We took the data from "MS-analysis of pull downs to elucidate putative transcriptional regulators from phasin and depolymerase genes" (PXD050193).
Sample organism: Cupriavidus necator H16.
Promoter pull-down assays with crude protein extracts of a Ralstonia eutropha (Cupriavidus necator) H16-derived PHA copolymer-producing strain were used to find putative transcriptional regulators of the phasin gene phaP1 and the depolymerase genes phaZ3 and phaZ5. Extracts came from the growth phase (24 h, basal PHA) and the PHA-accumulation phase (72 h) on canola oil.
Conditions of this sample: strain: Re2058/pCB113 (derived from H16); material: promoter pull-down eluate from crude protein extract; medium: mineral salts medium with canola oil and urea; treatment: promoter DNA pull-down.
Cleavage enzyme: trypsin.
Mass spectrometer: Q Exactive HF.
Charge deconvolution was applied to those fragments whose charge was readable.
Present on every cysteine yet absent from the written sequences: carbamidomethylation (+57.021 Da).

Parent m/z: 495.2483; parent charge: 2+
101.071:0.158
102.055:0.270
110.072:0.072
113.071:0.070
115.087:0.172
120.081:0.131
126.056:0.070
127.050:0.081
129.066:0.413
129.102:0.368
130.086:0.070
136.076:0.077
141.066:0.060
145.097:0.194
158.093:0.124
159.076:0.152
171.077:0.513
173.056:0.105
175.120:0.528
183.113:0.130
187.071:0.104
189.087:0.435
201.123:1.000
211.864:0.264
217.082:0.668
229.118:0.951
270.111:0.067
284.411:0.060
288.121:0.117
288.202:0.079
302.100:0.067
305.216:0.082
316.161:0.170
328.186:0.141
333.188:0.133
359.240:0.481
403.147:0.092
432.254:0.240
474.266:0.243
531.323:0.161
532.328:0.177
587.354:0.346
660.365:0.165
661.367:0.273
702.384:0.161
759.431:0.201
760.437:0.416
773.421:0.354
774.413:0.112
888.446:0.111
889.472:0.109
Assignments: y1 175.120; y2 288.202; y3 359.240; y4 474.266; y5 587.354; y6 702.384; y7 773.421; y8 888.446; b2 217.082; b3 288.121; b4 403.147; y1-17 158.093; b3-18 270.111; a2 189.087; internal DAD 302.100
Likeliest peptide: TDADIDAIR
Confidence: 99%
PTMs: none
Chemical formula: C40H68N12O17
Theoretical neutral mass: 988.4825 Da
Mass error: -0.5 ppm
Bond coverage: 8 of 8
Species: Cupriavidus necator
Measured neutral mass: 988.482 Da
Order taken from the database: none